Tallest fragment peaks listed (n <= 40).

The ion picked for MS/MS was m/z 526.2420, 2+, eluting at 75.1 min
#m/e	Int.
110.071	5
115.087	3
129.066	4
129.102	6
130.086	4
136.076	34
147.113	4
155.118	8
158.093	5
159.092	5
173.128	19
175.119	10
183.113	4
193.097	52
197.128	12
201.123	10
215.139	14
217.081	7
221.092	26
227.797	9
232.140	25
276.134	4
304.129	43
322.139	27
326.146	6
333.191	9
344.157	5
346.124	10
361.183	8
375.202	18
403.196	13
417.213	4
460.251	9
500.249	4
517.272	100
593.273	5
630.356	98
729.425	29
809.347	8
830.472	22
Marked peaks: y1-18 (129.102), y1-17 (130.086), y1 (147.113), immonium W (159.092), a2 (215.139), y2 (333.191), y4 (593.273), y6 (809.347)
Call: EISEEMWK
Conf.: 90%
Mods: none
Monoisotopic mass: 1050.4692 Da
Mass error: +0.2 ppm
Intensity explained: 8%
Species: Mus musculus
Measured neutral mass: 1050.469 Da
Probable second peptide in the scan: GYTVLGVEGR, 2+, precursor 525.78. Ions: y1 (175.119), b2 (221.092), y2 (232.140), b3 (322.139), y3 (361.183), y4 (460.251), y5 (517.272), y6 (630.356), y7 (729.425), y8 (830.472)

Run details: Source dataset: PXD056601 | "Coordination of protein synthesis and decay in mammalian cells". The analysed material came from Mus musculus. Enzyme: trypsin. The fragmentation method was HCD, and the measurements were made on Orbitrap Exploris 480.